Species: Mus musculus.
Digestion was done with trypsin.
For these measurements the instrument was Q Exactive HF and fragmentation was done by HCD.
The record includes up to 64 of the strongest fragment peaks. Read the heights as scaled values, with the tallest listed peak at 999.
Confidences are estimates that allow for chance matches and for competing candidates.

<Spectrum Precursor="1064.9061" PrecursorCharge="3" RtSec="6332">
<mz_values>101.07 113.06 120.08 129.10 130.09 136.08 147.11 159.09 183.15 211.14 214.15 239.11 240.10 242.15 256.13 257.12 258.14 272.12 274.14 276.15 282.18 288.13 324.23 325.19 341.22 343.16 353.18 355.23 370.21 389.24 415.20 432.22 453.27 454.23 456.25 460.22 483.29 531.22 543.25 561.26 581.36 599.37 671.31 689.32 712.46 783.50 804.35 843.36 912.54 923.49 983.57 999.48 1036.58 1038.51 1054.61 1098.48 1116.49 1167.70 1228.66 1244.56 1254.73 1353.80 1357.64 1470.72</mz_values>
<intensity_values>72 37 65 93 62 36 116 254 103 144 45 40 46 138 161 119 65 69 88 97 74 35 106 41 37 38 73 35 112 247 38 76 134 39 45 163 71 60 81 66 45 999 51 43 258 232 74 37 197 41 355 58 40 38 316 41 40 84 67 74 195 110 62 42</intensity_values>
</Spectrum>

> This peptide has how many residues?
30 residues long.

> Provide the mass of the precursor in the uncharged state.
3191.696 Da. Working: subtract the proton mass 1.00728 from the m/z, then multiply by 3.

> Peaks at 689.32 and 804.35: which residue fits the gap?
Measured gap 115.03 versus residue mass 115.03: a match to aspartate (D).

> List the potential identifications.
SSVWTQDGPSAQILQQLVSLAAEALPILEK (prob. 99%)

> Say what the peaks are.
y1 at 147.11; y2 at 276.15; y3 at 389.24; y5 at 599.37; y6 at 712.46; y7 at 783.50; y8 at 912.54; y9 at 983.57; y10 at 1054.61; y11 at 1167.70; y12 at 1254.73; y13 at 1353.80; b3 at 274.14; b4 at 460.22; b5 at 561.26; b6 at 689.32; b7 at 804.35; b11 at 1116.49; b12 at 1244.56; b13 at 1357.64; b14 at 1470.72; y1-H2O at 129.10; y1-NH3 at 130.09; y2-H2O at 258.14; y5-H2O at 581.36; b3-H2O at 256.13; b5-H2O at 543.25; b6-H2O at 671.31; b8-H2O at 843.36; b11-H2O at 1098.48; a4 at 432.22; internal LP-CO at 183.15; internal LP at 211.14; internal QI-CO at 214.15; internal QI at 242.15; internal QQ at 257.12; internal AAE at 272.12; internal ALP at 282.18; internal WT at 288.13; internal LPI at 324.23; internal QLV at 341.22; internal AAEA at 343.16; internal QIL at 355.23; internal LQQ at 370.21; internal PILE at 453.27; internal QILQ at 483.29; internal WTQD at 531.22; immonium Q at 101.07; immonium W at 159.09

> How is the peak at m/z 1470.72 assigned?
At m/z 1470.72: b14, corresponding to the first 14 residues (SSVWTQDGPSAQIL), charge 1+.

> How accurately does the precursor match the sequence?
The m/z should be 1064.9099 in theory, so the error is -3.5 ppm.

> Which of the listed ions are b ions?
b3, b4, b5, b6, b7, b11, b12, b13 and b14.

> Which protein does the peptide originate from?
Nucleolar protein 6 (Nol6, Q8R5K4), residues 963 to 992.